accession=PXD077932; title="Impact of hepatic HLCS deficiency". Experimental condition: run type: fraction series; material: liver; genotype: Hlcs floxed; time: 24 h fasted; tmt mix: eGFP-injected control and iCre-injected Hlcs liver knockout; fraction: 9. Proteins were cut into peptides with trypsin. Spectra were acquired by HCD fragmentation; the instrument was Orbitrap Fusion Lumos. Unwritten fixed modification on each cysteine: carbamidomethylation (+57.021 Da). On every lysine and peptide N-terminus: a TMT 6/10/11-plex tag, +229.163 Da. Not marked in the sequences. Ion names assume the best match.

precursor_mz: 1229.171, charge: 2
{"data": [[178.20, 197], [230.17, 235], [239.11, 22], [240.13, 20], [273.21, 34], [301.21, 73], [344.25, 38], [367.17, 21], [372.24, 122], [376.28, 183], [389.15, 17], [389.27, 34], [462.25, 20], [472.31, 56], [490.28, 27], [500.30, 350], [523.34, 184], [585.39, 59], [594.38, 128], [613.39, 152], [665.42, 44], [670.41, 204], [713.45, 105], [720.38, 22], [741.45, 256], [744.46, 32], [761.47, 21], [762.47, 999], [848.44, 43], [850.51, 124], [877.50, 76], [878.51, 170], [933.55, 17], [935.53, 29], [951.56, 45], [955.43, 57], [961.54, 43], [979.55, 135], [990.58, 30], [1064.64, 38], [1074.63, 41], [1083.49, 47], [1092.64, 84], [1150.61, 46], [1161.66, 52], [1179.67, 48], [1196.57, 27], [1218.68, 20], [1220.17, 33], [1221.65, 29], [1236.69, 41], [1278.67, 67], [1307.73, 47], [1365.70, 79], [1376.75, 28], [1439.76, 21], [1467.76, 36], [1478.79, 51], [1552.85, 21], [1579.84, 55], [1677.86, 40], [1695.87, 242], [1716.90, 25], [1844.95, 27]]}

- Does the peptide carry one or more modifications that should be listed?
  No, there is none to report.

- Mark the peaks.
  376.28 = y1 +K, 523.34 = y2 +F, 594.38 = y3 +A, 665.42 = y4 +A, 762.47 = y5 +P, 877.50 = y6 +D, 990.58 = y7 +L, 1150.61 = y8 +C, 1221.65 = y9 +A, 1278.67 = y10 +G, 1365.70 = y11 +S, 1478.79 = y12 +L, 1579.84 = y13 +T, 1716.90 = y14 +H, 1844.95 = y16 +GA, 301.21 = b1 +A, 372.24 = b2 +A, 500.30 = b3 +Q, 613.39 = b4 +I, 670.41 = b5 +G, 741.45 = b6 +A, 878.51 = b7 +H, 979.55 = b8 +T, 1092.64 = b9 +L, 1179.67 = b10 +S, 1236.69 = b11 +G, 1307.73 = b12 +A, 1467.76 = b13 +C, 1695.87 = b15 +LD, 848.44 = b15 2+, 961.54 = b8-H2O, 1074.63 = b9-H2O, 1161.66 = b10-H2O, 1218.68 = b11-H2O, 1677.86 = b15-H2O, 273.21 = a1, 344.25 = a2, 472.31 = a3, 585.39 = a4, 713.45 = a6, 850.51 = a7, 951.56 = a8, 1064.64 = a9, 1439.76 = a13, 1220.17 = precursor-H2O 2+, 239.11 = int. HT, 240.13 = int. PAA, 367.17 = int. GAHT, 389.15 = int. CLD, 230.17 = intact tag

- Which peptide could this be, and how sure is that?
  - AAQIGAHTLSGACLDPAAFK, very strong, 99%

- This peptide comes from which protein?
  Electron transfer flavoprotein-ubiquinone oxidoreductase, mitochondrial (Etfdh, Q921G7), residues 105 to 124.

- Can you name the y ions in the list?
  y1, y2, y3, y4, y5, y6, y7, y8, y9, y10, y11, y12, y13, y14 and y16.